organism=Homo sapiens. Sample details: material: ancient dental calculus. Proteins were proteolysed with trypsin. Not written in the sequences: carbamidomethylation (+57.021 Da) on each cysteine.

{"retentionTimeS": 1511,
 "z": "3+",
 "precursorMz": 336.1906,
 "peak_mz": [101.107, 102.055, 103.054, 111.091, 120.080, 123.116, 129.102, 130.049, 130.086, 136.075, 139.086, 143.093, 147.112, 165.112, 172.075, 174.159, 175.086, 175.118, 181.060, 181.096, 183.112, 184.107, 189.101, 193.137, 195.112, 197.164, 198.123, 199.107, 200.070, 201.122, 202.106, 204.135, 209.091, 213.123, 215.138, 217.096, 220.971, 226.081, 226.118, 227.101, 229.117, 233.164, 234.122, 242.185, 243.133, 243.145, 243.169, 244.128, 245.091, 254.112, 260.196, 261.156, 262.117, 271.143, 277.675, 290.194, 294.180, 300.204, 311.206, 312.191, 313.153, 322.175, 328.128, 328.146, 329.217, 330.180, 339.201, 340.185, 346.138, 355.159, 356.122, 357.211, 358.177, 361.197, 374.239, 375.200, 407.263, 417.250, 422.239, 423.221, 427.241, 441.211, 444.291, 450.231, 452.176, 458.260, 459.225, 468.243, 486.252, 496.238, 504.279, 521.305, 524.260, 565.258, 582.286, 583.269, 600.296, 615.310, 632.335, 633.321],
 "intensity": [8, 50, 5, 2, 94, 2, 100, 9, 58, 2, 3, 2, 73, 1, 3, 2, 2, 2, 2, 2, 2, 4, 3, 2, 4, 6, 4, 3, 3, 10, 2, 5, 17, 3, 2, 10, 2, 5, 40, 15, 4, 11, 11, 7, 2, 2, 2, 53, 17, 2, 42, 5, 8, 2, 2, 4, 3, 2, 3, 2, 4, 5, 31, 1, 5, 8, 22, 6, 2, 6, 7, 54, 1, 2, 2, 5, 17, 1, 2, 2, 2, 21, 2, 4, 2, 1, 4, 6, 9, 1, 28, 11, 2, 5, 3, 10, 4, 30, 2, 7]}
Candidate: KDLQ[+0.9840]NFLK
Confidence in the match: 99%
Mods: deamidation on Q4 | Formula: C46H75N11O14 | Calculated mass: 1005.5495 Da | Mass error: +0.5 ppm | Explained intensity: 67% | Bond coverage: 6 of 7 | Protein's organism: Homo sapiens | Order taken from the database: K1-D2
Matched peaks:
129.10,y1-H2O
120.08,immonium F
147.11,y1
130.09,y1-NH3
357.21,b3
244.13,b2
260.20,y2
226.12,b2-H2O
504.28,y4-NH3
339.20,b3-H2O
407.26,y3
227.10,b2-NH3
234.12,int NF-CO
521.31,y4
201.12,int DL-CO
583.27,b5-NH3
486.25,b4
262.12,int NF
101.11,a1
633.32,y5-NH3
242.19,y2-H2O
340.19,b3-NH3
468.24,b4-H2O
261.16,y4 2+
204.14,y3 2+
375.20,int NFL
329.22,a3
229.12,int DL
600.30,b5
582.29,b5-H2O
243.17,y2-NH3
215.14,int LQ[+0.9840]-CO
243.13,int LQ[+0.9840]
458.26,a4